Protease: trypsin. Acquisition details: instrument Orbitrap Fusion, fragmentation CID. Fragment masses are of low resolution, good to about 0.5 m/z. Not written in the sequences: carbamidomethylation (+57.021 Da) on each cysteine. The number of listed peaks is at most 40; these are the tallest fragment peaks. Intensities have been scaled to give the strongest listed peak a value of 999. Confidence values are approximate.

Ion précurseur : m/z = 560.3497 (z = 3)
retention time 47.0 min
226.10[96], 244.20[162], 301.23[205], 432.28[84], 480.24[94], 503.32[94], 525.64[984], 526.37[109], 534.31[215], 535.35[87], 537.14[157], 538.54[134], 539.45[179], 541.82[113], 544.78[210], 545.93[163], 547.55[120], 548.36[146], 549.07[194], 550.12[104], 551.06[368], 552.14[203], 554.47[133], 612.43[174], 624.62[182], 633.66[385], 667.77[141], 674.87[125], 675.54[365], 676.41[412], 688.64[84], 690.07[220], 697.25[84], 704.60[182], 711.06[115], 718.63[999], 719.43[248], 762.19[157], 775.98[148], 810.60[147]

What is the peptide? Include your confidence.
RFQRPLGLVPTIGPK
How sure: 99%

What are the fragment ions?
y2-18 226.10, y2 244.20, y3 301.23, b3 432.28, b9-18^2 525.64, b9^2 534.31, prec-18^3 554.47, y6 612.43, y12^2 or b11-18^2 624.62, b11^2 633.66, y13^2 688.64, b12^2 690.07, b13^2 718.63, y14^2 762.19

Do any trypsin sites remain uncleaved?
The peptide has 1, after R1.